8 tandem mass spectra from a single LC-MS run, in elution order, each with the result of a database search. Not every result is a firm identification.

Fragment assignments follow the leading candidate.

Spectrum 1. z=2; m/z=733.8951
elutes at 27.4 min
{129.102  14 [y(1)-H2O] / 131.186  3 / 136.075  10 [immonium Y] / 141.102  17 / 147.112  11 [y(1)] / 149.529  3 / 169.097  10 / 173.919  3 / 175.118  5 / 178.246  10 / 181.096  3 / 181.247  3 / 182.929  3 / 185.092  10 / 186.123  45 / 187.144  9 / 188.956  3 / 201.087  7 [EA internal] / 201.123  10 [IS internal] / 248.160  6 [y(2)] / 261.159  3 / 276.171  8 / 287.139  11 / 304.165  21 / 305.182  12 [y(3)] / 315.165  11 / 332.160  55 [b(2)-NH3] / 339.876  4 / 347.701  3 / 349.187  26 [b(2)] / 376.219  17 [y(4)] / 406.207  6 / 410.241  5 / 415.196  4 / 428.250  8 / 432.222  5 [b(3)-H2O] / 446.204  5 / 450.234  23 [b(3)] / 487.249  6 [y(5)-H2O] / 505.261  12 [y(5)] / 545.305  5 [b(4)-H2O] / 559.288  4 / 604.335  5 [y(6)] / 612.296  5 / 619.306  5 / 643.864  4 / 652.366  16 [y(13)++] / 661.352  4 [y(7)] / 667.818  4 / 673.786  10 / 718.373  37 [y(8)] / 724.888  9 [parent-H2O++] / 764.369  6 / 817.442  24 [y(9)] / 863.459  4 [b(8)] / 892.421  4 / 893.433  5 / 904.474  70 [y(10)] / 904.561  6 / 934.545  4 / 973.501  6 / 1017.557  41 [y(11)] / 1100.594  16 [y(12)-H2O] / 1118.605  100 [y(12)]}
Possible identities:
* YK[Carbamidomethyl]TISVGGVEAGTK: 0.75

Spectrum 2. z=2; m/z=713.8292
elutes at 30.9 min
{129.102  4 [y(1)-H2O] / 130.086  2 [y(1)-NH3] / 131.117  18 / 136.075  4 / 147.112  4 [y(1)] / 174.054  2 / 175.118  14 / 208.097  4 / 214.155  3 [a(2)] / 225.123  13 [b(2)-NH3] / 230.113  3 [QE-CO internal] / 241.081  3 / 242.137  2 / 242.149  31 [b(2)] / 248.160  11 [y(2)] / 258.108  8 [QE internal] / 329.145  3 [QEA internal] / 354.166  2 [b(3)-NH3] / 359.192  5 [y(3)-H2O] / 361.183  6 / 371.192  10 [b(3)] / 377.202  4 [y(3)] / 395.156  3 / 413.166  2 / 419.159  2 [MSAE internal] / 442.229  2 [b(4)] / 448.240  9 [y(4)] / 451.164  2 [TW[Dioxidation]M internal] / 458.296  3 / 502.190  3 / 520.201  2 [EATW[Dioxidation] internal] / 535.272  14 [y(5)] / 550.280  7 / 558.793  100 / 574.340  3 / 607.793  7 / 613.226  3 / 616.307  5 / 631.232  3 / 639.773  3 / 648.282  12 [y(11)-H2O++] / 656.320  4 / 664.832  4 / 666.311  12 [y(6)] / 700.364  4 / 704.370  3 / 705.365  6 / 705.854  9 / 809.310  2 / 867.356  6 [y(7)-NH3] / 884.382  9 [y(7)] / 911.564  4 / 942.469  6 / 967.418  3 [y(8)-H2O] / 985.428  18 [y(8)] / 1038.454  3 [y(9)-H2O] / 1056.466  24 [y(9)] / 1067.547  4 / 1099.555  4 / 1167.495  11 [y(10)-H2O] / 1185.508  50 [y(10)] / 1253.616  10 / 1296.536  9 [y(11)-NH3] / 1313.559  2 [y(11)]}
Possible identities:
* IQEATW[Dioxidation]MSAETK: 0.90

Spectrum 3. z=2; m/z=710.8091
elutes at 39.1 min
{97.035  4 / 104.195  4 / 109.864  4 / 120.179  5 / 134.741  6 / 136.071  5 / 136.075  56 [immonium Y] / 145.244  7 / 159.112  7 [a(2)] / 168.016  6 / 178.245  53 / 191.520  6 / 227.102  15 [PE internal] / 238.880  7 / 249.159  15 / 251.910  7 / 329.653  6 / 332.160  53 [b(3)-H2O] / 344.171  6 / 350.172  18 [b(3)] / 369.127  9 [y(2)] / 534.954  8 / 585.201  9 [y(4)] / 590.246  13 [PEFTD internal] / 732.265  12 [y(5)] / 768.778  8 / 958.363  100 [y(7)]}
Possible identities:
* VSYIPEFTDC[Cysteinyl]K: 0.90

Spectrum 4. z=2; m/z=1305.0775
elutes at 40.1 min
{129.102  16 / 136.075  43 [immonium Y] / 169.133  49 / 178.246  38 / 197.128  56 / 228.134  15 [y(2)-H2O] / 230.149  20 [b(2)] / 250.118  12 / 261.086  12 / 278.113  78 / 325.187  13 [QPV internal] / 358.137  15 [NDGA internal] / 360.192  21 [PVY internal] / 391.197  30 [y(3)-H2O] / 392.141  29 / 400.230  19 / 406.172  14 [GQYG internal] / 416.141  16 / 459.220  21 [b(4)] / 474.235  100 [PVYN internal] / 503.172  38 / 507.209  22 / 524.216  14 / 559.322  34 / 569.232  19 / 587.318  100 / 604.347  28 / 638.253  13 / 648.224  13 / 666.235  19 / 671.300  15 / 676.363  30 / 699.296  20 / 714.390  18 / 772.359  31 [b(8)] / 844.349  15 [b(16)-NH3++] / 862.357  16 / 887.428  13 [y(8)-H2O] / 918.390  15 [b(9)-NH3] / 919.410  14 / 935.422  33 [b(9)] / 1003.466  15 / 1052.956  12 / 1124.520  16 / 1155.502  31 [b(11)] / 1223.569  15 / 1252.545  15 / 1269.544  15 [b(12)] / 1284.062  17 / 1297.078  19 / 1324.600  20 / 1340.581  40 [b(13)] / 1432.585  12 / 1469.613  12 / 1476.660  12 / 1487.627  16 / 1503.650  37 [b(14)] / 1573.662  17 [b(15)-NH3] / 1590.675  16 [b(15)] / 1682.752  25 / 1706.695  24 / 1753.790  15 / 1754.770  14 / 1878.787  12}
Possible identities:
* TKNDGAGQYGYNAYSNGDQPVYNI: 0.90

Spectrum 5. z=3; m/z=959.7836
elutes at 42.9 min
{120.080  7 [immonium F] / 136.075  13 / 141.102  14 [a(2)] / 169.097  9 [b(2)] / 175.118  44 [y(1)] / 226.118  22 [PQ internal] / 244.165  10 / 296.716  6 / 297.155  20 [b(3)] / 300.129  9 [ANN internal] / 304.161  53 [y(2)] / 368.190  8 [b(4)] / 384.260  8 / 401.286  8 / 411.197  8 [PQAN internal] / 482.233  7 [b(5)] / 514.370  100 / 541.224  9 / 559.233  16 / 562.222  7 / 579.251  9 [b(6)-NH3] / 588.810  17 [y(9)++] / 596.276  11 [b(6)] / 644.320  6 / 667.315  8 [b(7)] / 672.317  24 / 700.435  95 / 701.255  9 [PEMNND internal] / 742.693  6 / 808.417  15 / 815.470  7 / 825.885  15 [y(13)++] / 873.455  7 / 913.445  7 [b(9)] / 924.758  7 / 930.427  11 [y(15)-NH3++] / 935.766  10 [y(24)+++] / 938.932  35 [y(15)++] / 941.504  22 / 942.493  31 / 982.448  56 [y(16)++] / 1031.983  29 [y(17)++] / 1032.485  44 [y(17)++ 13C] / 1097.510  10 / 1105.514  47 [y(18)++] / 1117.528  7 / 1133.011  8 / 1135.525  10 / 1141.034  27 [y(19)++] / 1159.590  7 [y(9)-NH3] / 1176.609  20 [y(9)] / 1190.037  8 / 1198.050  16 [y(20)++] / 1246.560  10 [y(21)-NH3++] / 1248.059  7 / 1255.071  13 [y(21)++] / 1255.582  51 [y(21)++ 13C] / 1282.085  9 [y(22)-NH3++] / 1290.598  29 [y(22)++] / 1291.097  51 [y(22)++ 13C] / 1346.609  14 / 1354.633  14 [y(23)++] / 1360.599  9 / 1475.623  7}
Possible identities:
* APQANNAFVSPEMNNDFVQNLRN[Deamidated]ER via the M+1 peak: 0.80

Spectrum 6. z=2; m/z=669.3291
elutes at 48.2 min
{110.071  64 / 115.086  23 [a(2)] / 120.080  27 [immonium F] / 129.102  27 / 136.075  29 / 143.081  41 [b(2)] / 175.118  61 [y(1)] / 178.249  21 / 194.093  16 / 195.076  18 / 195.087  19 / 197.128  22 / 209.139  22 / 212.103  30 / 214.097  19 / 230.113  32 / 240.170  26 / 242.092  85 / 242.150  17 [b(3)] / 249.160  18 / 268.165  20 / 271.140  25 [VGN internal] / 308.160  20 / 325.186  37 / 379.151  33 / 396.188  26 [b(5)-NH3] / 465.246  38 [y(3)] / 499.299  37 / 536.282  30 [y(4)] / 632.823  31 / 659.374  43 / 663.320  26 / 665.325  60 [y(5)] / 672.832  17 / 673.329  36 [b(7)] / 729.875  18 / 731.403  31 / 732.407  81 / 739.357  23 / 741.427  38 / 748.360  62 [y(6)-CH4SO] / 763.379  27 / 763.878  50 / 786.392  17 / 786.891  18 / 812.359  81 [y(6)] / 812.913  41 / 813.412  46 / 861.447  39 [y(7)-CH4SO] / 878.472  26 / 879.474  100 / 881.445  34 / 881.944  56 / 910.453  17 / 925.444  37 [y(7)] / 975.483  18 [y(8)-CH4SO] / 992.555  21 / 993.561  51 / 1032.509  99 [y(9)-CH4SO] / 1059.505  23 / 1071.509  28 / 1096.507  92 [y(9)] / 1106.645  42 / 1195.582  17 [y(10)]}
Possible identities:
* AAVGNIM[Oxidation]EAFE[Methyl]R: 0.85

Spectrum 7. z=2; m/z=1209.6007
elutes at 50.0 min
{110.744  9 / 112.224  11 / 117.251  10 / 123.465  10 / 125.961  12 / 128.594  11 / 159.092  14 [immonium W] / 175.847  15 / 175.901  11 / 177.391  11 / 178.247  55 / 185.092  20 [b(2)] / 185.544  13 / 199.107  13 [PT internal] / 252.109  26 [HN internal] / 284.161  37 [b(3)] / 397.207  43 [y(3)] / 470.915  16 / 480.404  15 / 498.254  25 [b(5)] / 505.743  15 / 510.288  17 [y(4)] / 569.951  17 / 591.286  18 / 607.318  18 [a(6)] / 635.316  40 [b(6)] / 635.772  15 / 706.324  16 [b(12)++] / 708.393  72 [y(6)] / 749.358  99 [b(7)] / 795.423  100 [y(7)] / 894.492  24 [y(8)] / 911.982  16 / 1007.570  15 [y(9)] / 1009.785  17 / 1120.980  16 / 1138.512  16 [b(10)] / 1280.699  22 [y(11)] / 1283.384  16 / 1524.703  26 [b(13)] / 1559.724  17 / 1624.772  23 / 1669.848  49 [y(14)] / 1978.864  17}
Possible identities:
* [Delta:H(2)C(2)]-TGVVDHNPYESWLVSPTLSYK: 0.85

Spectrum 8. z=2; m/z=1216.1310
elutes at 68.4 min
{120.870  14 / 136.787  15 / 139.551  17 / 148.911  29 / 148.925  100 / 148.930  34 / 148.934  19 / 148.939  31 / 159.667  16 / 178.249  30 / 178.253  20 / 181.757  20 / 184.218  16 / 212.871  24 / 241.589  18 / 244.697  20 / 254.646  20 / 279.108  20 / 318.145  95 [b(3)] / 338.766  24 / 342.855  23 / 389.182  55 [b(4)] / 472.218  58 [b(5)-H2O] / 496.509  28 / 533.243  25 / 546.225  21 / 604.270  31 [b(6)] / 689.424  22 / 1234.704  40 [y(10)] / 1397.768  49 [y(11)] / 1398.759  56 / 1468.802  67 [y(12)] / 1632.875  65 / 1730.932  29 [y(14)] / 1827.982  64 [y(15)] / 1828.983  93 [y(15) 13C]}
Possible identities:
* [Delta:H(2)C(2)]-AGYATNPVYAYSLIDIIELYR: 0.40

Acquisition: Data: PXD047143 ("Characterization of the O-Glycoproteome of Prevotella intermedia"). The sample was obtained from Prevotella intermedia ATCC 25611 = DSM 20706. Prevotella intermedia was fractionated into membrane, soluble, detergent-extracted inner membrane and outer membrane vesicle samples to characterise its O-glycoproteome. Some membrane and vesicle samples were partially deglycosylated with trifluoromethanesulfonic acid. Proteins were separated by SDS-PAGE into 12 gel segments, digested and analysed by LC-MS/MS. Conditions of this sample: strain: ATCC 25611. Proteolysis was carried out with trypsin. For these measurements the instrument was Orbitrap Fusion Lumos.